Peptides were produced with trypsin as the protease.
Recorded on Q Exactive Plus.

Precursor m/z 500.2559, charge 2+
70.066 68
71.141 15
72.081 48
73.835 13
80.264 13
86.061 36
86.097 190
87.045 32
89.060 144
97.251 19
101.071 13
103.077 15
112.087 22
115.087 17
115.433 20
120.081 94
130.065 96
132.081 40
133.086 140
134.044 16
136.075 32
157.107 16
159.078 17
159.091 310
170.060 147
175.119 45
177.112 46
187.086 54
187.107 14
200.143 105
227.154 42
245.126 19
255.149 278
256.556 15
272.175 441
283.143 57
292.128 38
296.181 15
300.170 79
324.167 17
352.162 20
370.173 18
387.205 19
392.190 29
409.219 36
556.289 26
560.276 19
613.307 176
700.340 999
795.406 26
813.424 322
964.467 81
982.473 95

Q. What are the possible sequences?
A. {"WLSGFFSR": "99%"}

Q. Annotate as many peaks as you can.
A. y1+ +R = 175.12, y3+ +FS = 409.22, y4+ +F = 556.29, y5+ +G = 613.31, y6+ +S = 700.34, y7+ +L = 813.42, b2+ +WL = 300.17, b3+ +S = 387.21, y1-H2O+ = 157.11, y2-NH3+ = 245.13, y3-NH3+ = 392.19, y7-H2O+ = 795.41, a2+ = 272.18, internal SGF = 292.13, internal GFF = 352.16, imm L/I = 86.10, imm R-NH3 = 112.09, imm F = 120.08, imm W = 159.09

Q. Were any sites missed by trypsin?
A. No site was missed.

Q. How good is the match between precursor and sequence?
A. The mass error is -0.2 ppm, as the calculated m/z is 500.2560.

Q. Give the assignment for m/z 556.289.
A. m/z 556.289 is due to y4+, that is, the last 4 residues (FFSR), charge 1+.